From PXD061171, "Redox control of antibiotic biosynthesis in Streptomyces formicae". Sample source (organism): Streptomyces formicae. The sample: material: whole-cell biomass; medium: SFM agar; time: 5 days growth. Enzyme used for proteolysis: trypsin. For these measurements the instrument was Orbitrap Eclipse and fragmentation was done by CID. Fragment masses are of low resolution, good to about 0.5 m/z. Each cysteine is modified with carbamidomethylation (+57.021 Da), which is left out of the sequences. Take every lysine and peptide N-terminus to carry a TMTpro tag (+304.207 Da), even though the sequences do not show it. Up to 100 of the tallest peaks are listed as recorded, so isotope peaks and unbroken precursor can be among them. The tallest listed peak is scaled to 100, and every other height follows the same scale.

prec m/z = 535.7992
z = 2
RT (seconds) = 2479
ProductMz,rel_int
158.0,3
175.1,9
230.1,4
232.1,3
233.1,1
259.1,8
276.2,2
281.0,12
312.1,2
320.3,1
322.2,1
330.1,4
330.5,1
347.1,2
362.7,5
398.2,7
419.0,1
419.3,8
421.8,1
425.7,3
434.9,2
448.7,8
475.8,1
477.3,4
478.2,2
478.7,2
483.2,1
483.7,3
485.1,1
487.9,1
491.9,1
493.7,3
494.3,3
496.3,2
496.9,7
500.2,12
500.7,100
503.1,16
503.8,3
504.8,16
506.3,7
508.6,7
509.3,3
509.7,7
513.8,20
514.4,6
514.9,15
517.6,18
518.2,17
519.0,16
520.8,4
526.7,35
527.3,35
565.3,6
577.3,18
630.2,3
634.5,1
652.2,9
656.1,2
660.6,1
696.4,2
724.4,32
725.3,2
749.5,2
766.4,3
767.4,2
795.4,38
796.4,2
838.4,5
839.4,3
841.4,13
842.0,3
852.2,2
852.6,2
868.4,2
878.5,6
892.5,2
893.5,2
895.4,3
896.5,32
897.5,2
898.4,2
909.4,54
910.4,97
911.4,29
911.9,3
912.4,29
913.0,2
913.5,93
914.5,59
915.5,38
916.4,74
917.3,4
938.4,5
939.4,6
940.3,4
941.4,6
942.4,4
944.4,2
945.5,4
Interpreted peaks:
- y1, 175.1
- y3, 347.1
- y4, 494.3
- y5, 565.3
- y6, 652.2
- b1, 419.3
- b2, 506.3
- b3, 577.3
- b4, 724.4
- b5, 795.4
- b6, 896.5
- y2-17, 259.1
- y4-17, 477.3
- b6-18, 878.5
- parent-18^2, 526.7
- b4 13C, 725.3
- b5 13C, 796.4
- b6 13C, 897.5
Top hit: NSAFATR (0.99)
Chemical formula: C40[13C]7H76N12[15N]2O14 | Error: -0.2 ppm | Cleavages seen: 6 of 6 | Protein: Beta-ketoacyl synthase N-terminal domain-containing protein (KY5_4559c, A0A291QDK1) | Protein positions: 245-251 | Precursor neutral mass: 1069.584 Da | Stretches of unproven order: none